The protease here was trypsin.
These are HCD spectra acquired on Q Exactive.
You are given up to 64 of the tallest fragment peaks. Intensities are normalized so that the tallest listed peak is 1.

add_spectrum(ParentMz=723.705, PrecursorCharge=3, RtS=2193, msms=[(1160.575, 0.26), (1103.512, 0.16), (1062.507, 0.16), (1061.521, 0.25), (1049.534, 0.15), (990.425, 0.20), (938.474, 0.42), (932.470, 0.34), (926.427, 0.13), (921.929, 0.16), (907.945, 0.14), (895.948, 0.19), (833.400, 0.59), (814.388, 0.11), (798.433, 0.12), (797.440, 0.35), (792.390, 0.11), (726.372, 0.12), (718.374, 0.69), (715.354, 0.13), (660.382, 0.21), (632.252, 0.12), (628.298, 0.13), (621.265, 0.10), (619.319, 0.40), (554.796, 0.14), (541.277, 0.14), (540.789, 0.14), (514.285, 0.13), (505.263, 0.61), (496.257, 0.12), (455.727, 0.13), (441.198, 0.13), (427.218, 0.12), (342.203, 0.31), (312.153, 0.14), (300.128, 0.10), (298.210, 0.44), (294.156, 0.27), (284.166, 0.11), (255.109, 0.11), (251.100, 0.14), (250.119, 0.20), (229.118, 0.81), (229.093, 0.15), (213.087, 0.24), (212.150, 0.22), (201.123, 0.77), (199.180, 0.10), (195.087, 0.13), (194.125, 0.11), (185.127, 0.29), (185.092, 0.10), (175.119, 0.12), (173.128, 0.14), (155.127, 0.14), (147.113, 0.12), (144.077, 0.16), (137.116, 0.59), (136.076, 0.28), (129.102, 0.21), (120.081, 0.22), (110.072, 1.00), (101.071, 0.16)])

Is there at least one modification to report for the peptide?
Yes. What should be reported: a heavy SILAC label on R6 and a heavy SILAC label on R19.

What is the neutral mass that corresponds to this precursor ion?
The calculation (m/z − 1.00728) × 3 returns 2168.093 Da.

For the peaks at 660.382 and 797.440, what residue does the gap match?
Peak-to-peak difference 137.058; matches histidine (H), residue mass 137.059.

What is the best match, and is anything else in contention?
VGHSIR(+10.01)HPDVEVDGFSELR(+10.01) (confident, 99%)

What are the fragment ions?
185.13 → y1
298.21 → y2
514.29 → y4
718.37 → y6
833.40 → y7
932.47 → y8
1061.52 → y9
1160.58 → y10
938.47 → y16++
294.16 → b3
660.38 → b6
797.44 → b7
505.26 → b9++
554.80 → b10++
619.32 → b11++
726.37 → b13++
496.26 → b9-H2O++
129.10 → a2
173.13 → int. SI-CO
185.09 → int. PD-CO
195.09 → int. GH
201.12 → int. SI
213.09 → int. PD
229.12 → int. VE
312.15 → int. PDV
441.20 → int. PDVE
110.07 → imm(H)
120.08 → imm(F)

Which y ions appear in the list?
y1, y2, y4, y6, y7, y8, y9, y10 and y16.

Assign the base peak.
That peak, m/z 110.072, is imm(H): the immonium ion of histidine.